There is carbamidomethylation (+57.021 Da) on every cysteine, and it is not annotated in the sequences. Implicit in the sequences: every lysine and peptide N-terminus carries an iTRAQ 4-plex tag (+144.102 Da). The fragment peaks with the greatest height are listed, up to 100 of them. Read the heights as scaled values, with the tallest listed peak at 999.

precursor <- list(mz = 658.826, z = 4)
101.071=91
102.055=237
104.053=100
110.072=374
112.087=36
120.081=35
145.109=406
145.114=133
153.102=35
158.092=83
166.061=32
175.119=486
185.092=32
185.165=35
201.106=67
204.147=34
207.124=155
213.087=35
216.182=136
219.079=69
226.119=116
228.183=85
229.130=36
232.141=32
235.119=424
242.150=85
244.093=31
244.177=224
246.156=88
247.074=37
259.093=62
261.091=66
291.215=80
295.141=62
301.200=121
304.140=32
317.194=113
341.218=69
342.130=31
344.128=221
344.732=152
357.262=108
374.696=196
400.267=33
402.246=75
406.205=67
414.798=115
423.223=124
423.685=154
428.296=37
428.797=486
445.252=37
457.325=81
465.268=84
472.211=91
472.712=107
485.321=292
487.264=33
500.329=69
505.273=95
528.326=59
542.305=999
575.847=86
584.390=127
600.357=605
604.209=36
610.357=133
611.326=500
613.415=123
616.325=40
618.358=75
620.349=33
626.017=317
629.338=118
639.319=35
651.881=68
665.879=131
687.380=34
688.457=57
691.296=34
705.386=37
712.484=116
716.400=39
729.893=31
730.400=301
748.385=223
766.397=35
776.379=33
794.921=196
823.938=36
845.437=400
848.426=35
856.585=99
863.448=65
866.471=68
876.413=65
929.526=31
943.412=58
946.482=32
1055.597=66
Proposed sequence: VLQVKPMDMEETPHS[Phospho]PQAAR (prob. 0.99)
Monoisotopic mass: 2631.2794 Da
Matched intensity: 74%
Bond coverage: 16 of 19
Source protein: RNA-binding protein 33 (Rbm33, Q9CXK9)
Species: Mus musculus
Observed mass: 2631.275 Da
Peaks accounted for:
175.119  y1
246.156  y2
317.194  y3
445.252  y4
542.305  y5
423.685  y7(2+)
943.412  y8
472.211  y8(2+)
244.177  b1
357.262  b2
485.321  b3
584.390  b4
856.585  b5
428.797  b5(2+)
600.357  b8(2+)
665.879  b9(2+)
730.400  b10(2+)
794.921  b11(2+)
845.437  b12(2+)
158.092  y1-NH3
229.130  y2-NH3
611.326  y6-H3PO4
691.296  y6-H2O
748.385  y7-H3PO4
374.696  y7-H3PO4(2+)
423.223  y8-H3PO4(2+)
946.482  y9-H3PO4
216.182  a1
457.325  a3
207.124  int PH-CO
219.079  int MD-CO
226.119  int PQ
235.119  int PH
242.150  int LQ
247.074  int MD
259.093  int EE
261.091  int ME
341.218  int LQV
344.128  int PMD
500.329  int QVK
604.209  int PMDME
613.415  int LQVK
616.325  int KPMD
101.071  immonium Q
102.055  immonium E
104.053  immonium M
110.072  immonium H
112.087  immonium R-NH3
145.109  tag ion
472.712  y8(2+)+i

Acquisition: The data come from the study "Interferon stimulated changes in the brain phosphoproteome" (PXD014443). Sample: Mus musculus. Recorded for this sample: material: primary astrocytes; extract: singly phosphorylated peptides; fraction: 2. The protease used was trypsin. MS instrument: Q Exactive.